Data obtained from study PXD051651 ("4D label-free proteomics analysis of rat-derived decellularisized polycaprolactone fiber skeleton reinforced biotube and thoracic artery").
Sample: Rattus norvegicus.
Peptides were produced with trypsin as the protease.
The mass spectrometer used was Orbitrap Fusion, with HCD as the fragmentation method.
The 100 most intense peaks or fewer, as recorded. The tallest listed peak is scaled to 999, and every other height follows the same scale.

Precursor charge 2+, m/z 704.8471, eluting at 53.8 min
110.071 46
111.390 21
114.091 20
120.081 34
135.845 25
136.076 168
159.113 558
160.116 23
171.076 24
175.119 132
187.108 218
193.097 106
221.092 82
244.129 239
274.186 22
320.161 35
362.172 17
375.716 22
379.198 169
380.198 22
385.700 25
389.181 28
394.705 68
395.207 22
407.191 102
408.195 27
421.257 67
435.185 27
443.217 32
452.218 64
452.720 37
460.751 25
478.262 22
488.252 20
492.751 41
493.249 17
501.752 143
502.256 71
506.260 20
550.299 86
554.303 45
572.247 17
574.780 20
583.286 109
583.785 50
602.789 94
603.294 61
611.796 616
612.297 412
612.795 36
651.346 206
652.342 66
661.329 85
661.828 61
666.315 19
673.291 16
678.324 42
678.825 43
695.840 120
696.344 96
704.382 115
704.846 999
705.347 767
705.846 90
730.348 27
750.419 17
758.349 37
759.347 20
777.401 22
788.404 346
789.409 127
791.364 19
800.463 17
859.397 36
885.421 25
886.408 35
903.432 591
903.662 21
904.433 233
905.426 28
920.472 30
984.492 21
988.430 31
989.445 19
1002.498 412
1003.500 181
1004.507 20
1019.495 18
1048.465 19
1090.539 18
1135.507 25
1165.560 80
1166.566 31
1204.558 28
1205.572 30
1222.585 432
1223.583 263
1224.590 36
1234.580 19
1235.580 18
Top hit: SVGYVDHTEFVR, probability 99%
Modified residues: none
Intensity explained: 93%
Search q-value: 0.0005
Neutral mass: 1407.680 Da
Order not fixed by the main ion series: none
Fragment matches: 110.071 Imm-H, 120.081 Imm-F, 136.076 Imm-Y, 159.113 a2+, 160.116 a2+ M+1, 175.119 y1+, 187.108 b2+, 193.097 internal GY-CO, 221.092 internal GY, 244.129 b3+, 274.186 y2+, 320.161 internal VGY, 379.198 a4+, 380.198 a4+ M+1, 385.700 y6-H2O++, 389.181 b4-H2O+, 394.705 y6++, 395.207 y6++ M+1, 407.191 b4+, 408.195 b4+ M+1, 421.257 y3+, 435.185 internal GYVD, 443.217 y7-H2O++, 452.218 y7++, 452.720 y7++ M+1, 488.252 b5-H2O+, 492.751 y8-H2O++, 493.249 y8-H2O++ M+1, 501.752 y8++, 502.256 y8++ M+1, 506.260 b5+, 550.299 y4+, 574.780 y9-NH3++, 583.286 y9++, 583.785 y9++ M+1, 602.789 y10-H2O++, 603.294 y10-H2O++ M+1, 611.796 y10++, 612.297 y10++ M+1, 612.795 y10++ M+2, 651.346 y5+, 661.329 y11++, 661.828 y11++ M+1, 695.840 parent-H2O++, 696.344 parent-H2O++ M+1, 704.846 parent++, 705.347 parent++ M+1, 705.846 parent++ M+2, 730.348 a7+, 758.349 b7+, 759.347 b7+ M+1, 788.404 y6+, 789.409 y6+ M+1, 859.397 b8+, 885.421 y7-H2O+, 886.408 y7-NH3+, 903.432 y7+, 904.433 y7+ M+1, 984.492 y8-H2O+, 988.430 b9+, 1002.498 y8+, 1003.500 y8+ M+1, 1004.507 y8+ M+2, 1135.507 b10+, 1165.560 y9+, 1166.566 y9+ M+1, 1204.558 y10-H2O+, 1205.572 y10-NH3+, 1222.585 y10+, 1223.583 y10+ M+1, 1224.590 y10+ M+2, 1234.580 b11+, 1235.580 b11+ M+1